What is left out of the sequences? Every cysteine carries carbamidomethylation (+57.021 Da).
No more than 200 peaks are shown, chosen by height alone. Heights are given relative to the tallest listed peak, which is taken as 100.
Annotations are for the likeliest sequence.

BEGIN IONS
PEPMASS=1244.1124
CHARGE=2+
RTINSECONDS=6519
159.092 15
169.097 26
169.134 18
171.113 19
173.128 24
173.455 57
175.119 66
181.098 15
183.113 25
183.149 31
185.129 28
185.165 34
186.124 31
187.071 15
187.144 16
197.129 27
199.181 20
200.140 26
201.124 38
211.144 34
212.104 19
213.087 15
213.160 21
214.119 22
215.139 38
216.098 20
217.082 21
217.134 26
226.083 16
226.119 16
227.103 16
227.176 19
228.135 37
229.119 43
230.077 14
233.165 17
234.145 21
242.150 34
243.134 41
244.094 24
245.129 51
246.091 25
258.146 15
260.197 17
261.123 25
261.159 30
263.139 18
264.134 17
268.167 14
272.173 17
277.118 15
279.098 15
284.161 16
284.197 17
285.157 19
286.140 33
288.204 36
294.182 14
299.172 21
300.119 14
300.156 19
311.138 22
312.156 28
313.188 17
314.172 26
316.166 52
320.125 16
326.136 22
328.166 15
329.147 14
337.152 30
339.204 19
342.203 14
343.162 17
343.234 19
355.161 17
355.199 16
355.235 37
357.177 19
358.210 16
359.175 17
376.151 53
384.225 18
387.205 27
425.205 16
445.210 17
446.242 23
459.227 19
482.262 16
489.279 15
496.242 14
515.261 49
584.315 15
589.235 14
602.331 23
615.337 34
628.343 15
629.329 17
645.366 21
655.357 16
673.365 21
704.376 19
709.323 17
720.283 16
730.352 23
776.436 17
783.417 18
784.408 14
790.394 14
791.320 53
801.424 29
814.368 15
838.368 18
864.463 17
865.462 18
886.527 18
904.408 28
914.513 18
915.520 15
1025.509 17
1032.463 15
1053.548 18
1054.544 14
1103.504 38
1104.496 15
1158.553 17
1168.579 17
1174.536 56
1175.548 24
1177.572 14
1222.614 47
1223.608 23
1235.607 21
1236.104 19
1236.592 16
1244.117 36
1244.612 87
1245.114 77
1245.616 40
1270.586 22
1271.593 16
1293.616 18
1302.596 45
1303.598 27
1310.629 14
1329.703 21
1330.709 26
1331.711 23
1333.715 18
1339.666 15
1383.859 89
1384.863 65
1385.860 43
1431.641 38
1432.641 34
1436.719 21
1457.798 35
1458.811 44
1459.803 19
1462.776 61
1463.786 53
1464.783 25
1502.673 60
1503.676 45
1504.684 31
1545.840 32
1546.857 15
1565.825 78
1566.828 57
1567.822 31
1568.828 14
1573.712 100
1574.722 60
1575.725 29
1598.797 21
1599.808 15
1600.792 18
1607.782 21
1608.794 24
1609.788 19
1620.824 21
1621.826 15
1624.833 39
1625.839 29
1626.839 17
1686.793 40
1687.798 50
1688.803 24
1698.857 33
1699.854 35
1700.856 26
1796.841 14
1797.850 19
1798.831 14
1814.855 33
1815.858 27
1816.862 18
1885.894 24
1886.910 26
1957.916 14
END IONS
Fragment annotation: 175.119: y1 +R; 589.235: y5; 720.283: y6 +M; 791.320: y7 +A; 904.408: y8 +I; 1032.463: y9 +Q; 1103.504: y10 +A; 1174.536: y11 +A; 1302.596: y12 +Q; 1431.641: y13 +E; 1502.673: y14 +A; 1573.712: y15 +A; 1686.793: y16 +I; 1814.855: y17 +Q; 1885.894: y18 +A; 186.124: b2 +KG; 384.225: b4 +TP; 602.331: b6 +FA; 673.365: b7 +A; 801.424: b8 +Q; 914.513: b9 +I; 1796.841: y17-H2O; 169.097: b2-NH3; 584.315: b6-H2O; 655.357: b7-H2O; 783.417: b8-H2O; 1235.607: prec-NH3²⁺; 1244.117: prec²⁺; 311.138: internal AEQ-H2O; 313.188: internal AQI; 316.166: internal PFA; 329.147: internal AEQ; 387.205: internal PFAA; 445.210: internal IAME; 515.261: internal PFAAQ; 628.343: internal PFAAQI; 915.520: b9 13C; 1175.548: y11 13C; 1236.104: prec-NH3²⁺ 13C; 1244.612: prec²⁺ 13C; 1245.114: prec²⁺ 13C2; 1245.616: prec²⁺ 13C3; 1303.598: y12 13C; 1432.641: y13 13C; 1503.676: y14 13C; 1504.684: y14 13C2; 1574.722: y15 13C; 1575.725: y15 13C2; 1687.798: y16 13C; 1688.803: y16 13C2; 1797.850: y17-H2O 13C; 1815.858: y17 13C; 1816.862: y17 13C2; 1886.910: y18 13C
Shortlist:
#1 KGTPFAAQIAAEQAAQIAMEN(-nh3)GMR	65%
Measured neutral mass: 2486.210 Da

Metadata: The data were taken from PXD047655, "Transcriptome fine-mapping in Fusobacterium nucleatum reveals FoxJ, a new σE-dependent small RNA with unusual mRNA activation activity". This one is from Fusobacterium nucleatum subsp. nucleatum ATCC 23726. Gel band excision with in-gel trypsin digestion, or reduction/alkylation, acetone precipitation, Lys-C/trypsin digestion of total protein; nanoLC-MS/MS on Orbitrap Fusion ETD with EASY-nLC 1000; MaxQuant label-free quantification. Sample conditions: strain: ATCC 23726; material: cells; genome: NZ_CP028109.1. The peptides come from proteins digested with trypsin. MS/MS on Orbitrap Fusion, fragmentation by HCD.